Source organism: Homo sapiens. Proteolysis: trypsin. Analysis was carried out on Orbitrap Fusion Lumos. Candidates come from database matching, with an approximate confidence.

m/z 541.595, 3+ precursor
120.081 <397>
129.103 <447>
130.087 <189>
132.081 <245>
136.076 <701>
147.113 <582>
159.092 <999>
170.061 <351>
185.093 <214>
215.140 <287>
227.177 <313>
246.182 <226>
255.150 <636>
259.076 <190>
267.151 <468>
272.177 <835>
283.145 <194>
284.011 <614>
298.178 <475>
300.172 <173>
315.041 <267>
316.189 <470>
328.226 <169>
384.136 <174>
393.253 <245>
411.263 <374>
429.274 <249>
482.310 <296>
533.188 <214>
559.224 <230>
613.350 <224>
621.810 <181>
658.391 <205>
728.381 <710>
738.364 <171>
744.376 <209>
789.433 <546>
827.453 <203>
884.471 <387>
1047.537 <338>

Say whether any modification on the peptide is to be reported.
Yes. Modification entry: oxidation on M4.

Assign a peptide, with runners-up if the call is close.
WLEM(ox)YGVDMHVVK (confidence 0.99)

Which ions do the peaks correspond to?
- y1-H2O, 129.10
- y1-NH3, 130.09
- imm. Y, 136.08
- y1, 147.11
- imm. W, 159.09
- y2, 246.18
- a2, 272.18
- b2, 300.17
- y3-NH3, 328.23
- int(DMH), 384.14
- y4, 482.31
- y5, 613.35
- y6, 728.38
- y7, 827.45
- y8, 884.47
- y9, 1047.54

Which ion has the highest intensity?
The m/z 159.092 peak is imm. W, meaning the immonium ion of tryptophan.

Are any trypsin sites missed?
Zero missed sites.

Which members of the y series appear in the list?
y1, y2, y4, y5, y6, y7, y8 and y9.

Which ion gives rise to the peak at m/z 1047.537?
m/z 1047.537 is labelled y9, which refers to the last 9 residues (YGVDMHVVK), charge 1+.